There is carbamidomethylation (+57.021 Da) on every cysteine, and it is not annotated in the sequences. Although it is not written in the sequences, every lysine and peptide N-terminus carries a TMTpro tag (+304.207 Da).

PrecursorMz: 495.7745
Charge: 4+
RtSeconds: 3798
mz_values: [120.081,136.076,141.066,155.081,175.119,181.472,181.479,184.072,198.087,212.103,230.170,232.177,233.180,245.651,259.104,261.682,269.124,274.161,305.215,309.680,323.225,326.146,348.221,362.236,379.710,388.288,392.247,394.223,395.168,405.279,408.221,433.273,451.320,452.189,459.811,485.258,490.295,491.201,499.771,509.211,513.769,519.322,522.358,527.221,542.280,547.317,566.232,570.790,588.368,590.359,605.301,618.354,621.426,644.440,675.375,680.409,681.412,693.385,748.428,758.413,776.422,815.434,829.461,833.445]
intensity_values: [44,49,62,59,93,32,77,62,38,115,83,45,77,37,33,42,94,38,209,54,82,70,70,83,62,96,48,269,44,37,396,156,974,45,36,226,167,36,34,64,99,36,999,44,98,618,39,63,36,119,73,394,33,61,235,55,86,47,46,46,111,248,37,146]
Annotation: 451.320 is y1, 522.358 is y2, 261.682 is y2++, 621.426 is y3, 362.236 is b1, 433.273 is b2, 490.295 is b3, 547.317 is b4, 618.354 is b5, 675.375 is b6, 776.422 is b7, 833.445 is b8, 758.413 is b7-H2O, 815.434 is b8-H2O, 405.279 is a2, 519.322 is a4, 590.359 is a5, 748.428 is a7, 155.081 is int GP, 212.103 is int GPG, 259.104 is int GGGS, 269.124 is int GPGG, 326.146 is int PGGGG, 305.215 is intact tag
First choice: GAGGAGTGPGGGGSGGVAK
Estimated confidence: high
Intensity explained: 63%
Bonds covered: 11 of 18
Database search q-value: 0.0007
Protein match: Src homology 2 domain containing F (Shf, A2AQ87)
Species: Mus musculus
Stretches of unproven order: P9-G16

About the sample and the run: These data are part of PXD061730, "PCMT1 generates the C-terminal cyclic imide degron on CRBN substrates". Organisms in this study: Homo sapiens and Mus musculus. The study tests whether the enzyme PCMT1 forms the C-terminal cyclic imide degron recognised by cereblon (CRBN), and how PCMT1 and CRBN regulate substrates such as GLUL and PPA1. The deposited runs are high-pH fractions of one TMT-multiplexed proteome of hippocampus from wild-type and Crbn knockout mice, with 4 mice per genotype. Proteins were cut into peptides with trypsin. Acquired on Orbitrap Eclipse with HCD.